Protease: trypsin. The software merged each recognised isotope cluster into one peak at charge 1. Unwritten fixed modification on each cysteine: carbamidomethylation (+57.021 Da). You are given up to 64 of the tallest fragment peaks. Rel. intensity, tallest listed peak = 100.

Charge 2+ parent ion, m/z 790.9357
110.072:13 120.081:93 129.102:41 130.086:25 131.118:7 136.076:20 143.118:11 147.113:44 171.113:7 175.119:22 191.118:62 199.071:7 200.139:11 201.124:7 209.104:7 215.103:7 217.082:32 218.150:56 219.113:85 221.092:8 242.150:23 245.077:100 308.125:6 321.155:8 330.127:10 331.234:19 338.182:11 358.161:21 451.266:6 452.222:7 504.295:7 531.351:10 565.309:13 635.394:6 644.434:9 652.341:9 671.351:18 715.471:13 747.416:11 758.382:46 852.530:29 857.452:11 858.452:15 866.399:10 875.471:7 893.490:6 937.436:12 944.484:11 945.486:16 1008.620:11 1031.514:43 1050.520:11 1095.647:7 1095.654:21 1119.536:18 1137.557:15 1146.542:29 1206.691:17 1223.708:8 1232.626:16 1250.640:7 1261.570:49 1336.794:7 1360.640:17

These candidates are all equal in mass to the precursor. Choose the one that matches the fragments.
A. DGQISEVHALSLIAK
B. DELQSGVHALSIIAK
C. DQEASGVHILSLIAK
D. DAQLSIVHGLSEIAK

It's B: DELQSGVHALSIIAK. Matched b and y fragment ions: 12 for A, 18 for B, 9 for C and 4 for D.

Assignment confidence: 99%
Assigned peaks:
147.113 y_1
218.150 y_2
331.234 y_3
531.351 y_5
644.434 y_6
715.471 y_7
852.530 y_8
1008.620 y_10
1095.654 y_11
1223.708 y_12
1336.794 y_13
245.077 b_2
358.161 b_3
866.399 b_8
937.436 b_9
1050.520 b_10
1137.557 b_11
1250.640 b_12
129.102 y_1-H2O
130.086 y_1-NH3
200.139 y_2-H2O
201.124 y_2-NH3
1206.691 y_12-NH3
1119.536 b_11-H2O
1232.626 b_12-H2O
217.082 a_2
209.104 int. HA
242.150 int. LQ
110.072 imm(H)